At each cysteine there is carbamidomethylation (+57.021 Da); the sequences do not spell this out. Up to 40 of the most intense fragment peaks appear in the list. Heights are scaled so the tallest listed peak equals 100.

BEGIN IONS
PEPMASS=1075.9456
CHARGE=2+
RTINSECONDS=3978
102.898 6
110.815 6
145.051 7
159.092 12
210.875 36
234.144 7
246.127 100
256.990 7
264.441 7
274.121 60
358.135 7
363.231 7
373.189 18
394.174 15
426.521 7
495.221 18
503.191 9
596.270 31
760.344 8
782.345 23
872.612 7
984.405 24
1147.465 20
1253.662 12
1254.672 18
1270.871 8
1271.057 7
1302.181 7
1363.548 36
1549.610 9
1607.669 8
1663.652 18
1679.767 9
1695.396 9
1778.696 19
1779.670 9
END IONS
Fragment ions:
- Imm-W, 159.09
- y(2), 234.14
- a(2), 246.13
- b(2), 274.12
- b(3), 373.19
- y(3), 394.17
- y(4), 495.22
- y(5), 596.27
- y(6), 782.35
- y(8), 984.41
- y(9), 1147.47
- y(11), 1363.55
- y(12), 1549.61
- y(14), 1663.65
- y(15), 1778.70
Interpretation: CIVDGGWSEYSDWTTCSK [confident, 99%]
PTMs: only the fixed ones
Share of listed intensity explained: 67%
Backbone bonds with an ion: 12 of 17
Protein match: Hemicentin-1-like (LOC116297261, A0A6P8I0R0)
Location: 167-184
Neutral mass: 2149.877 Da
Stretches of unproven order: C1-I2, S8-E9, S11-D12, S17-K18

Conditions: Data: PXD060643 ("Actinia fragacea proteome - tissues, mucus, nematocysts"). The sample derives from Actinia fragacea. Recorded for this sample: material: nematocysts; extract: SDT buffer protein extract, trypsin digest. The digesting enzyme was trypsin. The mass spectrometer used for acquisition was Q Exactive HF.